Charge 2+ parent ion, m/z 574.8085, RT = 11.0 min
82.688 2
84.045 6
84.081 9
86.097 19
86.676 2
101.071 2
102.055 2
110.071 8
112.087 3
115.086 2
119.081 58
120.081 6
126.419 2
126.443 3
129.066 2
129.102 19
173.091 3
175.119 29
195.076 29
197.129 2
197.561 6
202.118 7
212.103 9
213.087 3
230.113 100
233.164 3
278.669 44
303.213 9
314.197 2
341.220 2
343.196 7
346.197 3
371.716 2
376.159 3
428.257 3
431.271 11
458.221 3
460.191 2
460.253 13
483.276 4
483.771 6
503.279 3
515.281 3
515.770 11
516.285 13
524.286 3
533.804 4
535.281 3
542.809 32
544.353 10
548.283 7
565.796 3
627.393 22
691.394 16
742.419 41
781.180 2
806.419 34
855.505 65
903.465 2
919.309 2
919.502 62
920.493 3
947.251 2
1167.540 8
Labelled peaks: 175.119 (y1+); 303.213 (y2+); 431.271 (y3+); 544.353 (y4+); 691.394 (y5+); 346.197 (y5++); 806.419 (y6+); 919.502 (y7+); 460.253 (y7++); 524.286 (y8++); 230.113 (b2+); 343.196 (b3+); 458.221 (b4+); 627.393 (y5-CH4SO+); 314.197 (y5-CH4SO++); 742.419 (y6-CH4SO+); 855.505 (y7-CH4SO+); 428.257 (y7-CH4SO++); 515.281 (y8-H2O++); 515.770 (y8-NH3++); 212.103 (b2-H2O+); 213.087 (b2-NH3+); 202.118 (a2+); 542.809 (parent-CH4SO++); 565.796 (parent-H2O++); 84.045 (Q-NH3 immonium); 84.081 (K-NH3 immonium); 86.097 (L/I immonium); 101.071 (Q immonium); 112.087 (R-NH3 immonium)
Candidate: TQLDM(ox)LQKR [99%]
Elemental formula: C47H85N15O16S | Theoretical neutral mass: 1147.6019 Da | Matched intensity: 68% | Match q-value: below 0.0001 | From protein: Vacuolar-sorting protein SNF7 (SMACR_03977, A0A8S9A368) | Position in protein: 30-38 | Organism: Sordaria macrospora | Neutral mass: 1147.602 Da | Residues whose order the peaks leave open: none

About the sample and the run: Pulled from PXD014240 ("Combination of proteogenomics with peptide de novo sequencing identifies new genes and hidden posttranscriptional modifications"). Organism(s): Sordaria macrospora. The sample: strain: R19027 (wild type); genotype: wild type; genome: PRJNA391581; material: mycelium; time: 7 days; medium: BMM liquid medium; method: trypsin digestion, pH 8. Protease used: trypsin.